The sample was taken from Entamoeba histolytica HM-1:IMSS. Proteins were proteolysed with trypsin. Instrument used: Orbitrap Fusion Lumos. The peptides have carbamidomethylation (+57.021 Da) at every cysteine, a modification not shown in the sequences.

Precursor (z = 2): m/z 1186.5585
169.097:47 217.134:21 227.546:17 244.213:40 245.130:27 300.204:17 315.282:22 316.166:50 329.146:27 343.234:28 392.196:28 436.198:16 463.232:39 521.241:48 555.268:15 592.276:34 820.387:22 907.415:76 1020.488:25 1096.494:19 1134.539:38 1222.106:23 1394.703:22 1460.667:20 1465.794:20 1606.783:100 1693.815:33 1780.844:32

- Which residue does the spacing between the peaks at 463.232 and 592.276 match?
  The distance between the peaks is 129.044, which fits the residue mass of glutamate (E), 129.043.

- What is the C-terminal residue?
  Lysine, written K.

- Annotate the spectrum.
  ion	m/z
y7	820.387
y8 +S	907.415
y9 +I	1020.488
y10 +N	1134.539
y12 +LF	1394.703
y14 +PD	1606.783
y15 +S	1693.815
y16 +S	1780.844
b2 +AP	169.097
b3 +F	316.166
b4 +F	463.232
b5 +E	592.276
PF-CO internal	217.134
PF internal	245.130
PFF internal	392.196
PFFE internal	521.241

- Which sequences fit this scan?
  APFFESSPDLFNISAAESWEK (confidence 0.99)

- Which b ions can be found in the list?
  b2, b3, b4 and b5.